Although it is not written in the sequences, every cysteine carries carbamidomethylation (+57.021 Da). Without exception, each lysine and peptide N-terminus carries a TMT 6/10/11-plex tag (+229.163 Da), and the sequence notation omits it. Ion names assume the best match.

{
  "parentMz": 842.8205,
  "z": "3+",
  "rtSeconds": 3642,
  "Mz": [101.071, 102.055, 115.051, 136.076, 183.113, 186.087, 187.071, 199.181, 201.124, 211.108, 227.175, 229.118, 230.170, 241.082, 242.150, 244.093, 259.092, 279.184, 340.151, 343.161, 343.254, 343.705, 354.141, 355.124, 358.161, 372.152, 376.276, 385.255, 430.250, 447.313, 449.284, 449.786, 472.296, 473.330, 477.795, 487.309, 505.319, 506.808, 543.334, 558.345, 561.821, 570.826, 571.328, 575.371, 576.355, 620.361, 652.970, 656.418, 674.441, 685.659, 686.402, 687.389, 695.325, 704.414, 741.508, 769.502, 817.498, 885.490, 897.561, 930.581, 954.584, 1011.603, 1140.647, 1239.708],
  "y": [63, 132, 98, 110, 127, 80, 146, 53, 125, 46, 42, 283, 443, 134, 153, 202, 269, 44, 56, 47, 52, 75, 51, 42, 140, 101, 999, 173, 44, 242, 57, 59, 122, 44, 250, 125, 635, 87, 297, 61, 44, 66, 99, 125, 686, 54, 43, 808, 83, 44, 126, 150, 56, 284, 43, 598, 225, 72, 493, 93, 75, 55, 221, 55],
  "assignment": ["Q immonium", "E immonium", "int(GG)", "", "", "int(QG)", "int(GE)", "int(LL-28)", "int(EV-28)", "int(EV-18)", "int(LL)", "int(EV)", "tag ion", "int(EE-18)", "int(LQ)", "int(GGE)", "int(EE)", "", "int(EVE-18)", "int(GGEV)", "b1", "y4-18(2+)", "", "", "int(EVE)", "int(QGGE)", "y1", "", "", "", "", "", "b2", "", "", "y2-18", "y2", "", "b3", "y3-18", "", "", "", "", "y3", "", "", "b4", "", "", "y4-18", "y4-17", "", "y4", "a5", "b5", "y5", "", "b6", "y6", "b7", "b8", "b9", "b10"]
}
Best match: LEALLQGGEVEEVILQAEK
P(correct): 99%
Chemical formula: C107[13C]8H194N24[15N]2O36; Error: +1.5 ppm; Bonds covered: 16 of 18; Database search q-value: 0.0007; Organism: Mus musculus

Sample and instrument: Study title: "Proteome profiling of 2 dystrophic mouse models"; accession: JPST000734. The sample under study is from Mus musculus. Sample conditions: strain: C57BL/6 background; material: tibialis anterior muscle; health: mixed: healthy and Duchenne muscular dystrophy models; time: 80 weeks of age; multiplexed genotypes: wild type, mdx, mdx52 (3 mice each); fraction: IEF fraction 19. The digest was prepared with trypsin. The fragmentation method was HCD, and the measurements were made on Q Exactive.